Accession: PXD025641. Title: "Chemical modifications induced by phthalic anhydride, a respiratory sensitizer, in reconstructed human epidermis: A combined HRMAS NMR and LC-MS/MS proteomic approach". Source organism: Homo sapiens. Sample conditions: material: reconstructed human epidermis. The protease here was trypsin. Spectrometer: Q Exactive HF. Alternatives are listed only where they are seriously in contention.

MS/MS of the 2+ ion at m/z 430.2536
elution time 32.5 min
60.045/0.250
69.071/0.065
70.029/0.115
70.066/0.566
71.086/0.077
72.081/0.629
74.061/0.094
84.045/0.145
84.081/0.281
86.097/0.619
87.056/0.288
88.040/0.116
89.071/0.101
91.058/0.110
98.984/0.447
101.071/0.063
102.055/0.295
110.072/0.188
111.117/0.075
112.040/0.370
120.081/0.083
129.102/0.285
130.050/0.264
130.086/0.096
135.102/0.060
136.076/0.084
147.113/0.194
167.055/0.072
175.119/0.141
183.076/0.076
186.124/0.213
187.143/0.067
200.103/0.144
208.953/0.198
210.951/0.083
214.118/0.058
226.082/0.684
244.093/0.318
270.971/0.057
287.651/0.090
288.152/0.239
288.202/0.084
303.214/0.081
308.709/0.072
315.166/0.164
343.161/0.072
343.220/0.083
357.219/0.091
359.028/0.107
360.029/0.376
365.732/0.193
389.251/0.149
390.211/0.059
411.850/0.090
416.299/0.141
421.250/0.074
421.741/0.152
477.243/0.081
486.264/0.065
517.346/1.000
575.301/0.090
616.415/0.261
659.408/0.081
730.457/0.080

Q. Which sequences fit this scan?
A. [+42.0106]-SNVTLRK, probability 99%

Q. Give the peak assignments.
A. 147.113 [y1] | 303.214 [y2] | 416.299 [y3] | 517.346 [y4] | 616.415 [y5] | 308.709 [y5^2] | 730.457 [y6] | 365.732 [y6^2] | 130.050 [b1] | 244.093 [b2] | 343.161 [b3] | 129.102 [y1-18] | 130.086 [y1-17] | 357.219 [y6-17^2] | 226.082 [b2-18] | 102.055 [a1] | 315.166 [a3] | 421.250 [prec-18^2] | 421.741 [prec-17^2] | 186.124 [internal NV-28] | 214.118 [internal NV] | 60.045 [immonium S] | 72.081 [immonium V] | 74.061 [immonium T] | 84.081 [immonium K-17] | 86.097 [immonium L/I] | 87.056 [immonium N]